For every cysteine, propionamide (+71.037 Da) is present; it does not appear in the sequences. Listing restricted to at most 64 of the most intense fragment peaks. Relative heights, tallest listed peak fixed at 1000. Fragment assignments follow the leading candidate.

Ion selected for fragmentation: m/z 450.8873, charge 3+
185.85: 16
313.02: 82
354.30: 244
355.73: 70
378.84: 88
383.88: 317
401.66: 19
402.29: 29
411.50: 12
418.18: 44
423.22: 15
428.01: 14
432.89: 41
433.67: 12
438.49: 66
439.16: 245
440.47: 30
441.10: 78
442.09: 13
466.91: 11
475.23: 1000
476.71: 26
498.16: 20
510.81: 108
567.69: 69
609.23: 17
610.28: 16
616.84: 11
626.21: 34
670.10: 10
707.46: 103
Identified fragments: y(7) (707.46) | y(7)^2 (354.30) | y(8)^2 +Q (418.18) | y(10)^2 +GG (475.23) | y(11)^2 +A (510.81) | y(12)^2 +N (567.69) | b(4) (402.29) | b(3)-H2O (313.02) | b(5)-H2O (441.10) | b(7)-H2O (626.21) | b(5)-H2O M+1 (442.09)
Likeliest peptide: ESNAGGQPGGHLAR [90%]
PTMs: none
Chemical formula: C54H87N21O20
Calculated monoisotopic mass: 1349.6436 Da
Matched intensity: 63%
Cleavages seen: 5 of 13
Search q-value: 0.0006
Protein: Aldehyde ferredoxin oxidoreductase C-terminal domain-containing protein (Defa_04250, A0ABQ0E5E6)
Residues: 85-98
Organism: Desulfovibrio falkowii
Stretches of unproven order: E1-S2, P8-R14

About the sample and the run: This sample is of Desulfovibrio falkowii origin. Sample details: strain: G11 (DSM 7057); material: cells; medium: heterotrophic (acetate/H2/CO2/sulphate); time: late exponential phase. Peptides were produced with trypsin as the protease. Precursors were fragmented using CID; instrument: LTQ Orbitrap. Fragments were measured at unit resolution, so match them within 0.5 m/z.